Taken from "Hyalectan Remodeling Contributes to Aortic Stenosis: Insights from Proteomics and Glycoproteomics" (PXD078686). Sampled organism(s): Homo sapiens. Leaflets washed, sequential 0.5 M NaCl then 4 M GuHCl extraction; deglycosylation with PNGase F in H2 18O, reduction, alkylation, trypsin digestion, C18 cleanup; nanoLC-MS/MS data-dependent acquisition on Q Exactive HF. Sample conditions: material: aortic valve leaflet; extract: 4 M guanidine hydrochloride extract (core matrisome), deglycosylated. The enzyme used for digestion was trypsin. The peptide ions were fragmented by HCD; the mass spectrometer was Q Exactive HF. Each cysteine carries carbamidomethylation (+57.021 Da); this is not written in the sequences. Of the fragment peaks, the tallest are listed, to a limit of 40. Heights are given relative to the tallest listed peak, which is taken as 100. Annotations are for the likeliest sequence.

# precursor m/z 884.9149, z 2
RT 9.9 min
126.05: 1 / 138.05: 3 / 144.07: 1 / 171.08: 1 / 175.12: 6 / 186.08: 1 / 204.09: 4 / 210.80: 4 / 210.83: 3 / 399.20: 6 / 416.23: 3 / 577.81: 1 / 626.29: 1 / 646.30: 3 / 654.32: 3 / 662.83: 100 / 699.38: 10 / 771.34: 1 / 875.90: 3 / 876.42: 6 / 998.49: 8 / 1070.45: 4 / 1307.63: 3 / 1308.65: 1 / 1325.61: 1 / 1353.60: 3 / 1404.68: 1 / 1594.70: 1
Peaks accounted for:
- internal-P[+15.9949]G, 171.08
- y1, 175.12
- y4-17, 399.20
- y4, 416.23
- y11(2+), 577.81
- internal-P[+15.9949]GRP[+15.9949]GE, 626.29
- y13-17(2+), 654.32
- y13(2+), 662.83
- y7, 699.38
- b8, 771.34
- precursor-18(2+), 875.90
- y10, 998.49
- b11, 1070.45
- y13-17, 1307.63
- a14, 1325.61
- b14, 1353.60
- b17, 1594.70
ID: GSQGDP[+15.9949]GRP[+15.9949]GEP[+15.9949]GLP[+15.9949]GAR [low]
Measured neutral mass: 1767.815 Da